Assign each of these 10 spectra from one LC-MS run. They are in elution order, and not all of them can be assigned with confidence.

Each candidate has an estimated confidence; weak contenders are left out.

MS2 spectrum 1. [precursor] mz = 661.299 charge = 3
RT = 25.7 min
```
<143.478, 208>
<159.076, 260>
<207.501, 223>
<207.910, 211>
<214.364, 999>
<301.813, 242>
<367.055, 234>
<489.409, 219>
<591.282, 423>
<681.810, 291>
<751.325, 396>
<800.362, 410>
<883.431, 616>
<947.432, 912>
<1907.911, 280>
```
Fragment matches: 159.076 is b2, 591.282 is y5, 883.431 is y8-64, 947.432 is y8
Candidates, best first: {"ASGTTSN(deam)GETKPVC(cam)PAM(ox)EK": 0.90}

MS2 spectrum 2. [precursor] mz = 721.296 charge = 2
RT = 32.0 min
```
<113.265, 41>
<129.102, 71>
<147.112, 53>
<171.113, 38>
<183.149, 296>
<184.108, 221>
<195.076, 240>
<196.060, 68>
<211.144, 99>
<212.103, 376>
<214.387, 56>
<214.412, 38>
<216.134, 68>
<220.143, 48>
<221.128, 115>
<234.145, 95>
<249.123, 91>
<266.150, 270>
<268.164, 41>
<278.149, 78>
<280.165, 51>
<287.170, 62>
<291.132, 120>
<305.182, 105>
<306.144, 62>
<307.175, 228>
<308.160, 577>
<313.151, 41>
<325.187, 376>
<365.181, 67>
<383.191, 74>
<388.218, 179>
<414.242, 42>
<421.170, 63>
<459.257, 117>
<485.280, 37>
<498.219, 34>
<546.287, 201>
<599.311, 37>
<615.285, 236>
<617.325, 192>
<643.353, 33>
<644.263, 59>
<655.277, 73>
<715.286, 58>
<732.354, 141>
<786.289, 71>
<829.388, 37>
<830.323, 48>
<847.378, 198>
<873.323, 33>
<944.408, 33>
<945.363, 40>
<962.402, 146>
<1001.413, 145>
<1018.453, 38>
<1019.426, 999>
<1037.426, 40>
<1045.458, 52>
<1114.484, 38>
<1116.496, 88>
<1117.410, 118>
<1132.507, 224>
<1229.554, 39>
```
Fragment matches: 129.102 is y1-18, 147.112 is y1, 171.113 is internal-LG, 183.149 is internal-PL-28, 184.108 is a2, 195.076 is b2-17, 211.144 is internal-PL, 212.103 is b2, 216.134 is y2-18, 234.145 is y2, 268.164 is internal-PLG, 287.170 is y3-18, 305.182 is y3, 307.175 is b3-18, 308.160 is b3-17, 325.187 is b3, 365.181 is b4-17, 383.191 is internal-PLGD, 388.218 is y4-98, 459.257 is y5-98, 498.219 is internal-PLGDD, 546.287 is y6-98, 615.285 is y13-98(2+), 617.325 is y7-98, 644.263 is y6, 655.277 is y13-18(2+), 732.354 is y8-98, 830.323 is y8, 847.378 is y9-98, 945.363 is y9, 962.402 is y10-98, 1019.426 is y11-98, 1117.410 is y11, 1132.507 is y12-98, 1229.554 is y13-98
Candidates, best first: {"NPLGDDDASAT(ph)ASK": 0.90}

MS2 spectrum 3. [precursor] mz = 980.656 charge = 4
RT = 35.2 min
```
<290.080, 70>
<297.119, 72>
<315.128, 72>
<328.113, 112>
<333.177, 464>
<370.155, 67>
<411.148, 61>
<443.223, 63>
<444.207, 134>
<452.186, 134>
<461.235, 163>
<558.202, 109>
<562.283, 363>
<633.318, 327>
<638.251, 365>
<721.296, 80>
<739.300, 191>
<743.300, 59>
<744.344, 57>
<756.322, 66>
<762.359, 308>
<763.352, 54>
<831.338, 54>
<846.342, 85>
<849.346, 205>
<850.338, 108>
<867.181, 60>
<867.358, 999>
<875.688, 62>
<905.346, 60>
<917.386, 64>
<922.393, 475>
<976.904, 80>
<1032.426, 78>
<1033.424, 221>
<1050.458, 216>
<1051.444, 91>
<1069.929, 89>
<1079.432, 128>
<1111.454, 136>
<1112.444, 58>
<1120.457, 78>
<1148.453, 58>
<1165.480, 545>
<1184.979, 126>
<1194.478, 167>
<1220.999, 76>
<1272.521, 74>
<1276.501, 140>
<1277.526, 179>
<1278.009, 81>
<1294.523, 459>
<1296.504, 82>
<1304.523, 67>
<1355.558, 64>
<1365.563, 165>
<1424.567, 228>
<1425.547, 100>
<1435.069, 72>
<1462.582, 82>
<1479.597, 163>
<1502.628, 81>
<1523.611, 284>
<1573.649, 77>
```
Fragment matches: 290.080 is internal-C(cam)E, 297.119 is internal-EGQ-18, 315.128 is internal-EGQ, 328.113 is internal-PDD, 333.177 is y3, 370.155 is b7(2+), 443.223 is y4-18, 444.207 is y4-17, 452.186 is b4, 461.235 is y4, 558.202 is internal-PDDTE, 562.283 is y5, 633.318 is y6, 638.251 is b6, 721.296 is b7-18, 739.300 is b7, 744.344 is y7-18, 762.359 is y7, 831.338 is y15-18(2+), 849.346 is b8-18, 850.338 is b8-17, 867.358 is b8, 875.688 is b25(3+), 922.393 is y8, 976.904 is b18(2+), 1032.426 is y9-18, 1033.424 is y9-17, 1050.458 is y9, 1051.444 is a10, 1069.929 is b20(2+), 1079.432 is b10, 1111.454 is b21-18(2+), 1120.457 is b21(2+), 1148.453 is y10-17, 1165.480 is y10, 1184.979 is b22(2+), 1194.478 is b11, 1276.501 is y11-18, 1277.526 is b24(2+), 1294.523 is y11, 1304.523 is b25-17(2+), 1365.563 is y12, 1424.567 is b13, 1435.069 is b27(2+), 1462.582 is y13-17, 1479.597 is y13, 1523.611 is b14
Candidates, best first: {"HEGQGETQPDDTEVKDGEGETEANAEDQC(cam)EATQGEK selected as M+1": 0.99}

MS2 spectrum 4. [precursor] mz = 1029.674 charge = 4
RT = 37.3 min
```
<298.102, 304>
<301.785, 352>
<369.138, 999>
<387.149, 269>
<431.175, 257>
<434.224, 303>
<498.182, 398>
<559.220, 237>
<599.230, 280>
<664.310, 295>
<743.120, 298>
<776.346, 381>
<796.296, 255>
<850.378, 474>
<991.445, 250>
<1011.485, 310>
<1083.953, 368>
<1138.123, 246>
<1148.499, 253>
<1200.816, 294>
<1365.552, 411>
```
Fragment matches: 369.138 is b3-18, 387.149 is b3, 431.175 is internal-ETEA, 434.224 is y4, 498.182 is b4-18, 664.310 is y6, 776.346 is y7-17, 850.378 is y8, 1083.953 is y20(2+), 1138.123 is y31(3+), 1148.499 is y21(2+), 1365.552 is y12
Candidates, best first: {"EEQEGETEAEGKEDEQEGETEAEGKEEQEGETEAESK selected as M+2": 0.60}

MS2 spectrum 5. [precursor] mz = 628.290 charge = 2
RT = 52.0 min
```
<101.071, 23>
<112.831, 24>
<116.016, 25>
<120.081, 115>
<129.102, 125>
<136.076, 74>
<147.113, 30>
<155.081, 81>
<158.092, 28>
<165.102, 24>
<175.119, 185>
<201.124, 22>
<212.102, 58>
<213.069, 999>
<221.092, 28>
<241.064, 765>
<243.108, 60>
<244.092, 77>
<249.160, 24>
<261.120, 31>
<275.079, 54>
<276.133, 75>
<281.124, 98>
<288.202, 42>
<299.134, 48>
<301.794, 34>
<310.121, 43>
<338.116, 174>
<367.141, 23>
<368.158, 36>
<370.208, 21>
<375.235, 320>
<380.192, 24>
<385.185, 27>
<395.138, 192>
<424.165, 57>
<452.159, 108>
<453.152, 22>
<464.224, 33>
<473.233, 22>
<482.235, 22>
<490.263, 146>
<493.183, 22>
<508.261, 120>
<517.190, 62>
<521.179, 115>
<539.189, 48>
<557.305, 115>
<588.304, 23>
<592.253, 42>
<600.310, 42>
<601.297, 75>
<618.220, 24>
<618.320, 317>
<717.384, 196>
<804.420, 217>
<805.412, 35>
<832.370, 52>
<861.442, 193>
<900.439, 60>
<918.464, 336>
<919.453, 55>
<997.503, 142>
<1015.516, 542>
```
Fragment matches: 101.071 is Q immonium, 116.016 is a1, 155.081 is internal-PG, 158.092 is y1-17, 175.119 is y1, 201.124 is internal-SL, 212.102 is internal-PGG, 213.069 is a2, 241.064 is b2, 244.092 is internal-QD, 288.202 is y2, 299.134 is internal-PGGS, 310.121 is a3, 338.116 is b3, 367.141 is a4, 375.235 is y3, 395.138 is b4, 424.165 is a5, 452.159 is b5, 473.233 is y4-17, 490.263 is y4, 508.261 is y10(2+), 521.179 is b6-18, 539.189 is b6, 600.310 is y5-18, 601.297 is y5-17, 618.320 is y5, 717.384 is y6, 804.420 is y7, 861.442 is y8, 918.464 is y9, 997.503 is y10-18, 1015.516 is y10
Candidates, best first: {"C(pyrocam)PPGGSVQDSLR": 0.75}

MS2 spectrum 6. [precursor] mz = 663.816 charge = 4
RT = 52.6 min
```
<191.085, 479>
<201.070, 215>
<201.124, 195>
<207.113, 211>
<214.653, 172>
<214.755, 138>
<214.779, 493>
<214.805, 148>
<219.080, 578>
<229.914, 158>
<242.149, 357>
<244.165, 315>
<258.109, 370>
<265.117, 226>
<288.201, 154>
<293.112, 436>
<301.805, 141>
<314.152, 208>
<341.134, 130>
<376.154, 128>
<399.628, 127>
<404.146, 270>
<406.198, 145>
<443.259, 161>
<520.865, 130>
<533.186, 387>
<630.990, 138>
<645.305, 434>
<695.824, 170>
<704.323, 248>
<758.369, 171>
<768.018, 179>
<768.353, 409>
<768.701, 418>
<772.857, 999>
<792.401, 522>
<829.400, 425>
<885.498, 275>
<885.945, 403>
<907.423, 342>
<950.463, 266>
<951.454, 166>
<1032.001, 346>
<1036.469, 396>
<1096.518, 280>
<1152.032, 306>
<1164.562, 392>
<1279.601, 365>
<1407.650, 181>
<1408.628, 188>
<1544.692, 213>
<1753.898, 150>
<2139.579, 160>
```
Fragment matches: 191.085 is a2, 201.070 is b2-18, 201.124 is internal-SI, 219.080 is b2, 242.149 is internal-IQ, 258.109 is internal-QE, 265.117 is internal-EY-28, 293.112 is internal-EY, 314.152 is b3-18, 406.198 is internal-YEL, 695.824 is y11-17(2+), 704.323 is y11(2+), 772.857 is y12(2+), 792.401 is y6, 829.400 is y13(2+), 885.945 is y14(2+), 907.423 is y7, 950.463 is y15(2+), 1032.001 is y16(2+), 1036.469 is y8, 1096.518 is y17(2+), 1152.032 is y18-17(2+), 1164.562 is y9, 1279.601 is y10, 1407.650 is y11, 1544.692 is y12
Candidates, best first: {"MSIQEYELIHQDKEDESC(cam)LRK selected as M+1": 0.99}

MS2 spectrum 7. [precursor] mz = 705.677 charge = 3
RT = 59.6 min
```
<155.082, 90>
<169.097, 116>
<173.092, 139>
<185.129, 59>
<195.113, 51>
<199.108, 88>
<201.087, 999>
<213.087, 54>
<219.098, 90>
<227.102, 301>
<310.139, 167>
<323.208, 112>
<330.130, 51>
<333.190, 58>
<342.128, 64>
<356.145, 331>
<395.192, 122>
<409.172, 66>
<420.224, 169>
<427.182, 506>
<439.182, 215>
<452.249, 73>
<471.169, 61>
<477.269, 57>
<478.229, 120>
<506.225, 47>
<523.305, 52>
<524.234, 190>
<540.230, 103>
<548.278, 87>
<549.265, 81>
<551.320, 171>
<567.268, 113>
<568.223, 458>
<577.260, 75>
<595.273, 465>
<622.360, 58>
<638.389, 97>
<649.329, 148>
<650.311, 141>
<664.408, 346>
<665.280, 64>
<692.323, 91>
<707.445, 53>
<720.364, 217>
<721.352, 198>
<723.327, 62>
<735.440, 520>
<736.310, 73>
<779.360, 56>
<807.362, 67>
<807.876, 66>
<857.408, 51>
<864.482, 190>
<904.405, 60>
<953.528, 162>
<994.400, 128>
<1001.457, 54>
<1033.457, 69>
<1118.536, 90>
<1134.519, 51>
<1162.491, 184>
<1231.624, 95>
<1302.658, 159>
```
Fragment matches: 169.097 is b2, 201.087 is y2-18, 219.098 is y2, 310.139 is internal-PPD, 323.208 is internal-PPK, 330.130 is internal-EEA, 342.128 is internal-PDE, 356.145 is internal-PEE, 395.192 is b4, 427.182 is internal-APEE, 439.182 is internal-PPDE, 452.249 is internal-EPPK, 471.169 is internal-PDEE, 477.269 is y9(2+), 506.225 is b5-18, 524.234 is b5, 551.320 is internal-PPKEV, 568.223 is internal-PPDEE, 577.260 is b6-18, 595.273 is b6, 638.389 is internal-PKEVLA, 664.408 is internal-PPKEVL, 665.280 is internal-PPDEEP, 692.323 is b7, 904.405 is b9, 953.528 is y9, 1162.491 is b11
Candidates, best first: {"PAPEEAPPDEEPPKEVLAEA": 0.99}

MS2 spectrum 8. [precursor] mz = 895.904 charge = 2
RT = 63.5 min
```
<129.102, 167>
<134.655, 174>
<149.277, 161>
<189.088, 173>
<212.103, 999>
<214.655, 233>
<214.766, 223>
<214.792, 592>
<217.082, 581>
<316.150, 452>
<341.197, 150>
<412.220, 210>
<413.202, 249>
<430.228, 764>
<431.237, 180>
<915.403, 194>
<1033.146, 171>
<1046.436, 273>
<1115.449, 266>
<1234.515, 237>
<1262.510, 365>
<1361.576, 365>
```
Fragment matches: 189.088 is a2, 212.103 is internal-PN, 217.082 is b2, 316.150 is b3, 412.220 is y4-18, 413.202 is y4-17, 430.228 is y4, 1115.449 is b10, 1234.515 is a11, 1262.510 is b11, 1361.576 is b12
Candidates, best first: {"SEVMNNSESHFVPNSL": 0.90}

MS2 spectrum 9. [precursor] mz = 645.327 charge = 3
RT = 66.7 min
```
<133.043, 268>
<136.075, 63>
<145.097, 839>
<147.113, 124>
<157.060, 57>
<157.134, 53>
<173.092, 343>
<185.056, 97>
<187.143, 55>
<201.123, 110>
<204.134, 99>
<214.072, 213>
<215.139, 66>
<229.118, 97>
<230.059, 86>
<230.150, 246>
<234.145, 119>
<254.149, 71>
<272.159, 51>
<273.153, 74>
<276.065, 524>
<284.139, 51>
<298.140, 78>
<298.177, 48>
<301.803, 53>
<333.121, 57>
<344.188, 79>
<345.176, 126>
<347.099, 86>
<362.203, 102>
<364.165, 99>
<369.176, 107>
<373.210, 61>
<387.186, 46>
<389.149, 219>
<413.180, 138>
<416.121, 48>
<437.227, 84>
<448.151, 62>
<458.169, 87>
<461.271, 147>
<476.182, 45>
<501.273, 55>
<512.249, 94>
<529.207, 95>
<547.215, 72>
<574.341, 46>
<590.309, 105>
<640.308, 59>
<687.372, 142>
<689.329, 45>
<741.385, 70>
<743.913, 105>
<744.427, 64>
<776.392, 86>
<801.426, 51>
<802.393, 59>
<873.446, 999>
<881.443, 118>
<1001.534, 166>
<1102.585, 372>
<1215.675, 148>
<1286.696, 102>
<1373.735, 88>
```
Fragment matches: 133.043 is C(cam) immonium, 145.097 is a2, 147.113 is y1, 173.092 is b2, 187.143 is internal-IT-28, 201.123 is internal-LS, 215.139 is internal-IT, 229.118 is internal-DL, 230.150 is internal-TK, 234.145 is y2, 254.149 is internal-LSA-18, 272.159 is internal-LSA, 276.065 is internal-C(cam)D, 284.139 is internal-PW, 333.121 is b3, 344.188 is y3-18, 345.176 is y3-17, 347.099 is internal-AC(cam)D, 362.203 is y3, 373.210 is internal-SAIT, 387.186 is internal-DLSA, 389.149 is internal-C(cam)DL, 413.180 is internal-PWE, 437.227 is y7(2+), 448.151 is b4, 461.271 is y4, 476.182 is internal-C(cam)DLS, 501.273 is y8(2+), 512.249 is internal-PWEV, 590.309 is y5, 640.308 is internal-PWEVQ, 687.372 is y12(2+), 743.913 is y13(2+), 776.392 is y6, 801.426 is y14(2+), 873.446 is y7, 881.443 is y15(2+), 1001.534 is y8, 1102.585 is y9, 1215.675 is y10, 1286.696 is y11, 1373.735 is y12
Candidates, best first: {"TAC(cam)DLSAITKPWEVQSK": 0.99}

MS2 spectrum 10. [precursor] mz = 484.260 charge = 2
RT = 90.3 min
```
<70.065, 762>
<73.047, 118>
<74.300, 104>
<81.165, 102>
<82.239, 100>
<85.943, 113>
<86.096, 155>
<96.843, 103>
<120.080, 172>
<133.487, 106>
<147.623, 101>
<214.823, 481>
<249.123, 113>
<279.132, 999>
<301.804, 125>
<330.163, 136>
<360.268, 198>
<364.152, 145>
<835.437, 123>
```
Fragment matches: 70.065 is P immonium, 86.096 is L/I immonium, 120.080 is F immonium, 249.123 is b2, 279.132 is y2, 364.152 is b3
Candidates, best first: {"FTDLLVPY": 0.25}

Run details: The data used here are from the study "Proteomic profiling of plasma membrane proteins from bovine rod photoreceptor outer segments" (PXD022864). The study covers Bos taurus and Mus musculus. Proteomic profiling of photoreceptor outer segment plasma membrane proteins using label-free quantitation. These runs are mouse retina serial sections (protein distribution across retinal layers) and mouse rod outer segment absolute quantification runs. Experimental condition: material: retina serial section; section number: 1. The protease here was trypsin. The instrument was Q Exactive HF, and the fragmentation method was HCD.